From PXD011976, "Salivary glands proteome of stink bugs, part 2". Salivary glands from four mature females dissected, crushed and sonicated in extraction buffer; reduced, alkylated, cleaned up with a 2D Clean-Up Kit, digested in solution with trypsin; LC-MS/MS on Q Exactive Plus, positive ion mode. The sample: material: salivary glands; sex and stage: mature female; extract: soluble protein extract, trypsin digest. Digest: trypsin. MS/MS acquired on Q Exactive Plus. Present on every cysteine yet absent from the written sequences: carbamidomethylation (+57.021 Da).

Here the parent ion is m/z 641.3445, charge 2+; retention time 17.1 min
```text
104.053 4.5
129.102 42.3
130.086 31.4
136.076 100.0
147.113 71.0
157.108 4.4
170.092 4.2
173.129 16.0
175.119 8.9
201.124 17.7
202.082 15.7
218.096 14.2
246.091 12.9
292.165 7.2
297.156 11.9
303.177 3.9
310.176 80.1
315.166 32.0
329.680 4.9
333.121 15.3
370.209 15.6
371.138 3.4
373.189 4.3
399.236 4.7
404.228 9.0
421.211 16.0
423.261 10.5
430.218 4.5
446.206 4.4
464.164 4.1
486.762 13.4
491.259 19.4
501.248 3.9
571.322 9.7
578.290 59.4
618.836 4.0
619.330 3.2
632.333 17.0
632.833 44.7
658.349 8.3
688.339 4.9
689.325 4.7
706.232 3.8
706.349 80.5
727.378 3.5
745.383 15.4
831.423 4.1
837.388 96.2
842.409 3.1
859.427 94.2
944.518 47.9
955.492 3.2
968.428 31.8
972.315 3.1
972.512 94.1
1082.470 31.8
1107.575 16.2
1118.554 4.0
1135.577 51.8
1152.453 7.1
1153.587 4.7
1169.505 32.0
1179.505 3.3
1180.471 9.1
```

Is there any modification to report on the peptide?
No, none to report.

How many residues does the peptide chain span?
Length: 11 residues.

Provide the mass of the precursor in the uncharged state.
1280.674 Da, obtained as 2 × (m/z − 1.00728).

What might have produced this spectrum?
RLETASSNLYK - firm, 99%

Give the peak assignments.
147.113 (y1+), 310.176 (y2+), 423.261 (y3+), 399.236 (b3+), 571.322 (b5+), 658.349 (b6+), 329.680 (b6++), 745.383 (b7+), 859.427 (b8+), 430.218 (b8++), 972.512 (b9+), 486.762 (b9++), 1135.577 (b10+), 129.102 (y1-H2O+), 130.086 (y1-NH3+), 292.165 (y2-H2O+), 1107.575 (y10-H2O+), 727.378 (b7-H2O+), 842.409 (b8-NH3+), 421.211 (b8-H2O++), 955.492 (b9-NH3+), 1118.554 (b10-NH3+), 944.518 (a9+), 632.333 (prec-H2O++), 632.833 (prec-NH3++), 202.082 (int. SN), 136.076 (immonium Y)
Further peaks fit a co-eluting peptide: ISNMMQSSTQR (2+, m/z 641.80): 175.119 (y1+), 201.124 (b2+), 303.177 (y2+), 315.166 (b3+), 404.228 (y3+), 446.206 (b4+), 491.259 (y4+), 578.290 (y5+), 706.349 (y6+), 837.388 (y7+), 968.428 (y8+), 1082.470 (y9+), 1169.505 (y10+)